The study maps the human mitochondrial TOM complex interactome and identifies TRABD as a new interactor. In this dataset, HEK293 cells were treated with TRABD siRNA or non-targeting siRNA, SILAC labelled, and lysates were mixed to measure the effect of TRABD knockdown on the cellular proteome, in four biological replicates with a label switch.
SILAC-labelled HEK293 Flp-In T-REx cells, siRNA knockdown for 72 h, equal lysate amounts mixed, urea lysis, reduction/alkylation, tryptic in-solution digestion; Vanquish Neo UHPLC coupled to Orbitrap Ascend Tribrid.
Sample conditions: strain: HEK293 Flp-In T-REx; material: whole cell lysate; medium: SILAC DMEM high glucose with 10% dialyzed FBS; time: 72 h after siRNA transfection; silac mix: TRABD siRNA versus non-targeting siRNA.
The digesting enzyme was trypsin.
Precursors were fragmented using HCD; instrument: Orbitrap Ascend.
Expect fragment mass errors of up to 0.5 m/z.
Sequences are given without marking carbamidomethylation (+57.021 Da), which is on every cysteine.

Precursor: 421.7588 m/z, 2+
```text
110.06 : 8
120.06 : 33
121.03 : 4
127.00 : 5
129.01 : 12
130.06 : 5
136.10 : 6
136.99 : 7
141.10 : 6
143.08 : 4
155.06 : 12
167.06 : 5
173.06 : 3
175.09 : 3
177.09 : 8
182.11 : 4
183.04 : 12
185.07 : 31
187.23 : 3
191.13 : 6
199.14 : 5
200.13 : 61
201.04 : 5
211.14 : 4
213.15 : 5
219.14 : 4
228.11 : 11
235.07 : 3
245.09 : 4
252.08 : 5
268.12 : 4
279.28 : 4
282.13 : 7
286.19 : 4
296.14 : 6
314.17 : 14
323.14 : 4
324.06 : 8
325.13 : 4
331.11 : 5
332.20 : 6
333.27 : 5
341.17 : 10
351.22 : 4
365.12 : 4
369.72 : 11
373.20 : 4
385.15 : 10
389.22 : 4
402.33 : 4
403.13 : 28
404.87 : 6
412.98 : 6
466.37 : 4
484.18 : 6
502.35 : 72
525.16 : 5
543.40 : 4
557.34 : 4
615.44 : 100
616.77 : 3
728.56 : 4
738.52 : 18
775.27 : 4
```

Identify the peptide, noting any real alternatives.
#1 NLLVAFR[Label:13C(6)15N(4)] (prob. 99%)

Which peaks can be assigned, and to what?
m/z 185.07: y1 +R[Label:13C(6)15N(4)]
m/z 332.20: y2 +F
m/z 403.13: y3 +A
m/z 502.35: y4 +V
m/z 615.44: y5 +L
m/z 228.11: b2 +NL
m/z 341.17: b3 +L
m/z 167.06: y1-H2O
m/z 314.17: y2-H2O
m/z 385.15: y3-H2O
m/z 211.14: b2-NH3
m/z 323.14: b3-H2O
m/z 324.06: b3-NH3
m/z 200.13: a2
m/z 120.06: F immonium

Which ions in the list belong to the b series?
b2 and b3.

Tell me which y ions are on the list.
y1, y2, y3, y4 and y5.

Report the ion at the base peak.
That's y5 at m/z 615.44, in other words the last 5 residues (LVAFR), charge 1+.